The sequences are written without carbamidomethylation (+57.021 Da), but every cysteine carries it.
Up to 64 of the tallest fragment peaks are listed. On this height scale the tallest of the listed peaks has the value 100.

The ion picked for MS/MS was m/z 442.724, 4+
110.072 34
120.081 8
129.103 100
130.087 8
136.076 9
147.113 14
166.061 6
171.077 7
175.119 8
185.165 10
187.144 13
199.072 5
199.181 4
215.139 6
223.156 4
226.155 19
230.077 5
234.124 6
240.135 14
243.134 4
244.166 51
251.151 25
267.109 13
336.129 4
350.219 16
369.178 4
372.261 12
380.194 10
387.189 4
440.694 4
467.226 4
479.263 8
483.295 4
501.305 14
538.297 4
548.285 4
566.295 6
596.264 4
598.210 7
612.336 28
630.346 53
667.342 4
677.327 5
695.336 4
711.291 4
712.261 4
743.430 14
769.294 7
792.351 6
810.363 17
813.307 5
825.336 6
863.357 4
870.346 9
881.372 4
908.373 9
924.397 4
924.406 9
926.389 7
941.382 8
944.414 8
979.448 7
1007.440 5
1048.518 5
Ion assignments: Imm-H at 110.07 | y1-H2O at 129.10 | y1-NH3 at 130.09 | y1 at 147.11 | a2 at 185.17 | internal TI-CO at 187.14 | internal TI at 215.14 | internal LH-CO at 223.16 | y2-H2O at 226.16 | internal DN at 230.08 | b4++ at 240.14 | internal IE at 243.13 | y2 at 244.17 | internal LH at 251.15 | internal HE at 267.11 | b3 at 350.22 | internal EEK-H2O at 369.18 | y3 at 372.26 | internal LHE at 380.19 | internal EEK at 387.19 | internal LHES at 467.23 | b4 at 479.26 | y4-H2O at 483.30 | y4 at 501.31 | a5 at 538.30 | b5-H2O at 548.29 | b5 at 566.30 | y5-H2O at 612.34 | y5 at 630.35 | a6 at 667.34 | b6-H2O at 677.33 | b6 at 695.34 | y6 at 743.43 | b7-H2O at 792.35 | b7 at 810.36 | b8 at 924.41 | b9-H2O at 1007.44
What it could be: {"VLHESEDNTIEEKPK": 0.99}
Mods: none
Chemical formula: C75H122N20O29
Monoisotopic mass: 1766.8687 Da
Matched intensity: 78%
Bonds covered: 12 of 14
Observed mass: 1766.867 Da
Order taken from the database: V1-H3

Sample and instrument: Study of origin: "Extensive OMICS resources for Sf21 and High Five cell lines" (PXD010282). The study covers Spodoptera frugiperda and Trichoplusia ni. The sample: strain: Sf21; material: cells; extract: tryptic peptides, high pH reversed-phase prefractionated; method: MaxQuant Andromeda peak list, HCD FTMS. Protein cleavage by trypsin. The peak lists were processed by MaxQuant, which moves fragments of known charge to their 1+ m/z.